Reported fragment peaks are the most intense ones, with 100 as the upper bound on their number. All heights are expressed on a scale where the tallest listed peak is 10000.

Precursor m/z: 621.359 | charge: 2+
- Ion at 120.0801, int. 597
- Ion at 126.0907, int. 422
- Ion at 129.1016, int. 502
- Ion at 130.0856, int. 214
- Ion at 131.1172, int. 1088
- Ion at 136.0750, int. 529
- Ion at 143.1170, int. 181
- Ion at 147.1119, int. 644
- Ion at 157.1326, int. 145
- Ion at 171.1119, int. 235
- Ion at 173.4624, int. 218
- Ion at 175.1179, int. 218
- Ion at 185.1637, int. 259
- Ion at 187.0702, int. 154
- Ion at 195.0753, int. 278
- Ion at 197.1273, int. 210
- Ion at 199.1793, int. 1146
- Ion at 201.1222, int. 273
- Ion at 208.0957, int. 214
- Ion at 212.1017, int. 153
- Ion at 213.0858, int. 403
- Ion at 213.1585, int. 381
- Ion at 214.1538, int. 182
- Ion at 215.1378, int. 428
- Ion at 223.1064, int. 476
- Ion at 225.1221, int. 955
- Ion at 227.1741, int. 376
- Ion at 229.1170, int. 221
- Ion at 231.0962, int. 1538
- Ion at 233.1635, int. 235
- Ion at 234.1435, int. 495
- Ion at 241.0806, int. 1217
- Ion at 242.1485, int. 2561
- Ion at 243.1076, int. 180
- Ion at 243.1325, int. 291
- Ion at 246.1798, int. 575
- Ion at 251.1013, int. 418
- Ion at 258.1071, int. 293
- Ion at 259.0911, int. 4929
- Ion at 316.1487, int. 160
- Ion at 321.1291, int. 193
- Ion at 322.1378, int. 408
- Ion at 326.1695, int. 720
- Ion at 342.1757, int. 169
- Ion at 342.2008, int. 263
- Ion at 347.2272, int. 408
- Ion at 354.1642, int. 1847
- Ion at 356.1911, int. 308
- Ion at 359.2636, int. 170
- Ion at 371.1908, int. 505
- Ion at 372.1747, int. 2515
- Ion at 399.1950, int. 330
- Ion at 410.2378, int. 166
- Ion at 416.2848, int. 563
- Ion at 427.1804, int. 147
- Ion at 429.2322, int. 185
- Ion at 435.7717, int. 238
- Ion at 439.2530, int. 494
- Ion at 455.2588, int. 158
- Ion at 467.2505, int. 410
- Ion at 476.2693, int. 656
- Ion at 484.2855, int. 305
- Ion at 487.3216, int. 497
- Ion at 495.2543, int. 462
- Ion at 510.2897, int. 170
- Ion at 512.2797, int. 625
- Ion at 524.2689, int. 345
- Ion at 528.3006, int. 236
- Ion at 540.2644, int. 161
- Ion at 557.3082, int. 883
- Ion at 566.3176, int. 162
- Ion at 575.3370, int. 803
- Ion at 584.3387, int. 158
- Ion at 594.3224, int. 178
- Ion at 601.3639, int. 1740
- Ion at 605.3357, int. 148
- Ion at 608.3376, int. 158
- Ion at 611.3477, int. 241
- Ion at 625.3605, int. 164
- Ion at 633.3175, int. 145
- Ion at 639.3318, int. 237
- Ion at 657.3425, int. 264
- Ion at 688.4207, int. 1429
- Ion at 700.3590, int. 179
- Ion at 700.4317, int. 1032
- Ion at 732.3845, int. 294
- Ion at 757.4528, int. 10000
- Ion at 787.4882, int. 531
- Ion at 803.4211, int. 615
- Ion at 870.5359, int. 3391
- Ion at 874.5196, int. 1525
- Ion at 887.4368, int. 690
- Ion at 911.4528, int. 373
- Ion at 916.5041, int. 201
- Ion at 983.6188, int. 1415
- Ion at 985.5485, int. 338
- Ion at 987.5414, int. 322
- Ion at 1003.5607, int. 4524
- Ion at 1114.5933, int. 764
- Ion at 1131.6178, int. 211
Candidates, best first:
#1 EELIGVNAGIVK	0.99
PTMs: none | Calculated mass: 1240.7027 Da | Cleavages seen: 10 of 11 | Precursor neutral mass: 1240.703 Da
Peak identities: 757.4528 y(8), 259.0911 b(2), 870.5359 y(9), 242.1485 internal AGI, 372.1747 b(3), 354.1642 b(3)-H2O, 601.3639 y(6), 231.0962 a(2), 983.6188 y(10), 241.0806 b(2)-H2O, 199.1793 internal LI-CO, 700.4317 y(7), 225.1221 internal EL-H2O, 147.1119 y(1), 246.1798 y(2), 416.2848 y(4), 129.1016 y(1)-H2O, 487.3216 y(5), 215.1378 internal EL-CO, 467.2505 b(4)-H2O, 213.1585 internal IV, 227.1741 internal LI, 524.2689 b(5)-H2O, 356.1911 internal NAGI, 243.1325 internal EL, 185.1637 internal IV-CO, 435.7717 y(9)²⁺, 171.1119 internal IG, 130.0856 y(1)-NH3, 143.1170 internal IG-CO, 243.1076 internal NAG, 359.2636 y(3), 342.1757 internal GVNA, 584.3387 y(6)-NH3

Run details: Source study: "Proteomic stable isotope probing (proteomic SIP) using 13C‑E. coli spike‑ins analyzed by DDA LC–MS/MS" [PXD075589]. Recorded for this sample: organism: mouse gut microbiome with Escherichia coli spike-in; material: feces peptides spiked with E. coli peptides; treatment: 13C-labeled E. coli peptide spike-in; dose: 50 atom% 13C. Digestion enzyme: trypsin. Mass spectrometer: Orbitrap Fusion. Fragmentation method: HCD.